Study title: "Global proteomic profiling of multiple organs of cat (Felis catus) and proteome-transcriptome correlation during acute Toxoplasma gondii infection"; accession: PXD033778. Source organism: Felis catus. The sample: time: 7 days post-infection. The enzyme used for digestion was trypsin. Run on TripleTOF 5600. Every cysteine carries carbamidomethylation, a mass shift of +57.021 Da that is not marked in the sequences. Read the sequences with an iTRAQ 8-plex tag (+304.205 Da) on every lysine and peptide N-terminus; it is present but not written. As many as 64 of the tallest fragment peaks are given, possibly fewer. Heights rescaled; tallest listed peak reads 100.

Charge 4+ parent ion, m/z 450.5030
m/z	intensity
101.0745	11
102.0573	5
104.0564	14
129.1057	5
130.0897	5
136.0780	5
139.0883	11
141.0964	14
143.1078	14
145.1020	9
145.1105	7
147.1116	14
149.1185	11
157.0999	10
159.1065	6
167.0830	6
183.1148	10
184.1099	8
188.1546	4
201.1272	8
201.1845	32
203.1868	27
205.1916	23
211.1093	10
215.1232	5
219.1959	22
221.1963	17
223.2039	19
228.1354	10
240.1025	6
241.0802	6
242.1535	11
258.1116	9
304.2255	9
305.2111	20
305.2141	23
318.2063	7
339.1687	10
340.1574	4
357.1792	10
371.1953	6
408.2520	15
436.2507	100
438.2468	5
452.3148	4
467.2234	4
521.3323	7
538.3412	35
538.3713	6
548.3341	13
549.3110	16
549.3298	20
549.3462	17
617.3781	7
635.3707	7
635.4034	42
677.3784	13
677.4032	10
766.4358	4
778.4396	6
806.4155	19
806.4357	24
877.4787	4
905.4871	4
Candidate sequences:
1. MLQEVQMPSK: 99%
Explained intensity: 35%; Cleavages seen: 7 of 9; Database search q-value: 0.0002
Assignments: 305.2111 [whole tag], 318.2063 [y3++], 408.2520 [a1], 436.2507 [b1], 521.3323 [a2], 538.3412 [y2], 549.3298 [b2], 635.4034 [y3], 677.4032 [b3], 766.4358 [y4], 778.4396 [a4], 806.4357 [b4], 877.4787 [y5-NH3]